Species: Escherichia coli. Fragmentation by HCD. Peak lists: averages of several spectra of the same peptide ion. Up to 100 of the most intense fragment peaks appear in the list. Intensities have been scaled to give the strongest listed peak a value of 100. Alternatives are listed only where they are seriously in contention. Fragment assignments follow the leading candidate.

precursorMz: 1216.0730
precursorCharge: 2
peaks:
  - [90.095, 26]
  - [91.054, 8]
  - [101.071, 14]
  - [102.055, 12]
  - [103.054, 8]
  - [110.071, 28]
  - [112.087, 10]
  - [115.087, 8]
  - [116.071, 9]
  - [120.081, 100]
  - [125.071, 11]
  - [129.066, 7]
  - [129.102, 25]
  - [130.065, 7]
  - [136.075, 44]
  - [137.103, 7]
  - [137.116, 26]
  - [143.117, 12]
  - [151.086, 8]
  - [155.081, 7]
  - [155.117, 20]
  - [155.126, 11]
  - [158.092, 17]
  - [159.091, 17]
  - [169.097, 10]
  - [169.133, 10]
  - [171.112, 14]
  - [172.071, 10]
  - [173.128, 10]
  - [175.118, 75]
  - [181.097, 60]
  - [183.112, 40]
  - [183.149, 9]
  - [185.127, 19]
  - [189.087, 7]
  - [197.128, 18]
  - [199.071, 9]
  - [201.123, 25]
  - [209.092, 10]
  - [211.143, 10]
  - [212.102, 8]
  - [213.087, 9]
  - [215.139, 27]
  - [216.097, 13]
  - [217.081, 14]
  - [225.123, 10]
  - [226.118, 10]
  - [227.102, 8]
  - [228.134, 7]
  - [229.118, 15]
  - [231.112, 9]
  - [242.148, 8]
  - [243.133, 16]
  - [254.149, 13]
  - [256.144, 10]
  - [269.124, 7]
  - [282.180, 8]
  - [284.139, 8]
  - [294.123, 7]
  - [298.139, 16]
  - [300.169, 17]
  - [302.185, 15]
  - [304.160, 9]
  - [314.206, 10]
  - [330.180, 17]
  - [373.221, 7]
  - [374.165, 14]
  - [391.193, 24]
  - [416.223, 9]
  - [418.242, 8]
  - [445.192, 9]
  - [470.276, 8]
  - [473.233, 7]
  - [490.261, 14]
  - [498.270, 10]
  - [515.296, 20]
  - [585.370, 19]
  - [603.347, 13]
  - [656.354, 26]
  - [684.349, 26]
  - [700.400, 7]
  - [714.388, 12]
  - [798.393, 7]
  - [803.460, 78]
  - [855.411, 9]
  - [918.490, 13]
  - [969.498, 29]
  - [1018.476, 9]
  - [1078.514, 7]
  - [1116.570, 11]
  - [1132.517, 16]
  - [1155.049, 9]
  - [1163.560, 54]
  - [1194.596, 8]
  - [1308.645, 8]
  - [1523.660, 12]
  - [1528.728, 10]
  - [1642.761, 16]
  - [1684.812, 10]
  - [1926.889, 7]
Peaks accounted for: 175.12 y(1) +R | 304.16 y(2) +E | 391.19 y(3) +S | 490.26 y(4) +V | 603.35 y(5) +L | 803.46 y(7) +SI | 918.49 y(8) +D | 1194.60 y(10) +FE | 1308.65 y(11) +N | 1528.73 y(13) +GY | 1642.76 y(14) +N | 171.11 b(2) +VA | 158.09 y(1)-NH3 | 374.17 y(3)-NH3 | 473.23 y(4)-NH3 | 300.17 b(3)-H2O | 143.12 a(2) | 314.21 internal SIL | 445.19 internal EDSI | 102.06 immonium E | 112.09 immonium R-NH3 | 120.08 immonium F | 136.08 immonium Y | 159.09 immonium W
Top hit: VAFM[Carbamidomethyl]PWNGYNFEDSILVSER (confidence 95%)
Formula: C111H159N27O33S; Calculated monoisotopic mass: 2430.1314 Da; Intensity explained: 34%; Bonds covered: 12 of 19